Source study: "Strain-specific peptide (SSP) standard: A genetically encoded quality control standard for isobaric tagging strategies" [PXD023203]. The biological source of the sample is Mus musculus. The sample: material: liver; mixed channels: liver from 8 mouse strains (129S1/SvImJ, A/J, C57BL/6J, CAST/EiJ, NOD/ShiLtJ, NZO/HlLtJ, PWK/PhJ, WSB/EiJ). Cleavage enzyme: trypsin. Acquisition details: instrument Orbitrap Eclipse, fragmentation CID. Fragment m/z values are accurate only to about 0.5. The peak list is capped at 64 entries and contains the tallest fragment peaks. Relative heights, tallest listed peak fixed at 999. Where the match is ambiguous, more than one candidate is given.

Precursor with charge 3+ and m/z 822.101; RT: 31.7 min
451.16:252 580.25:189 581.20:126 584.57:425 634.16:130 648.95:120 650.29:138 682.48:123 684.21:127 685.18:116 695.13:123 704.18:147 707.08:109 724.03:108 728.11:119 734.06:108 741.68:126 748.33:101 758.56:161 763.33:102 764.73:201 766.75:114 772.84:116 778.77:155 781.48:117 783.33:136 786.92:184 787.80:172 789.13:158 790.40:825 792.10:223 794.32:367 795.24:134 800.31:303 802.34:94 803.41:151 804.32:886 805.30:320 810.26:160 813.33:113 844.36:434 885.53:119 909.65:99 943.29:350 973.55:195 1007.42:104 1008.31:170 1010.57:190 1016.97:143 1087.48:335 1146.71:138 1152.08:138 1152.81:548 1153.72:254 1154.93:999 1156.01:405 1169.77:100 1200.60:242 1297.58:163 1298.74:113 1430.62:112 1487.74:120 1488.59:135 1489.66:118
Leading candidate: (tmtpro)-EGK(tmtpro)EDEASTDVDEK(tmtpro)
How sure: 0.99
Molecular formula: C85[13C]21H173N19[15N]6O40
Theoretical neutral mass: 2463.2798 Da
Explained intensity: 22%
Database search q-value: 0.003
Protein match: Monocarboxylate transporter 1 (Slc16a1, P53986)
Location: 454-467
Measured neutral mass: 2463.281 Da
Order taken from the database: E1-E4
Annotation: y8++ or b5++ 584.57, y4 794.32, b12++ 943.29, y1 451.16, y6 1010.57, y2 580.25, y9 1297.58, b9++ 778.77, y4 13C 795.24, b7++ 684.21, b6++ 648.95, b8++ 728.11, b11++ 885.53, y9 13C 1298.74, y10++ 707.08